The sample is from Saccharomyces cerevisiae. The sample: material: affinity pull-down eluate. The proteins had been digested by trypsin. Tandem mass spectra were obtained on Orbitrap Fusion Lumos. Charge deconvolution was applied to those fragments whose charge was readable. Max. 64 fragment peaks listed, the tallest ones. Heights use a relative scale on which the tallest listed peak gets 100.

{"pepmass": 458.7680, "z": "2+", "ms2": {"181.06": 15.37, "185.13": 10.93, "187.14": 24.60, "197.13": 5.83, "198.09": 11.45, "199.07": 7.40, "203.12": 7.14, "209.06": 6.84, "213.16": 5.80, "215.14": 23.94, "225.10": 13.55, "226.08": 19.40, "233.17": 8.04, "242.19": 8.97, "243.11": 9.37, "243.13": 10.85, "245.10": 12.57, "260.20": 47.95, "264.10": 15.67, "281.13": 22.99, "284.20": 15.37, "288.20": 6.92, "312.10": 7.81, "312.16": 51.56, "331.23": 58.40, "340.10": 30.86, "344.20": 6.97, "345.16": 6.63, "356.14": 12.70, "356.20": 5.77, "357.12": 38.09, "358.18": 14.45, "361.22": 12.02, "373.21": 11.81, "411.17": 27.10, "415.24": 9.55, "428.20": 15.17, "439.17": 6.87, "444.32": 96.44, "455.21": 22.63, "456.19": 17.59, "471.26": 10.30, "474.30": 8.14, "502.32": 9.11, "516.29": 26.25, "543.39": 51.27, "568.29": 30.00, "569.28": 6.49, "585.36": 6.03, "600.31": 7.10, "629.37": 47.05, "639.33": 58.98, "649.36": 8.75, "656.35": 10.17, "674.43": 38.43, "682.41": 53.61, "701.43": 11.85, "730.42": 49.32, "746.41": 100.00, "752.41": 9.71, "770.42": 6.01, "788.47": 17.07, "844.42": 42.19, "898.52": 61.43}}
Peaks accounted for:
b_2-H2O	225.10
b_2-NH3	226.08
y_2-H2O	242.19
b_2	243.11
y_2	260.20
int VLA	284.20
y_3	331.23
int MVL	344.20
int NMV	345.16
b_3-H2O	356.14
b_3-NH3	357.12
int MVLA	415.24
y_4	444.32
b_4-H2O	455.21
b_4-NH3	456.19
y_5	543.39
b_5-H2O	568.29
b_5-NH3	569.28
b_6-H2O	639.33
y_6	674.43
b_7-H2O	752.41
b_7	770.42
y_7	788.47
Sequence: QNMVLALK
Match probability: 99%
Chemical formula: C40H73N11O11S; Monoisotopic mass: 915.5212 Da; Mass error: +0.3 ppm; Backbone bonds with an ion: 7 of 7; From protein: Acetyl-CoA carboxylase, mitochondrial (HFA1, P32874); Protein positions: 589-596; Species: Saccharomyces cerevisiae; Order taken from the database: none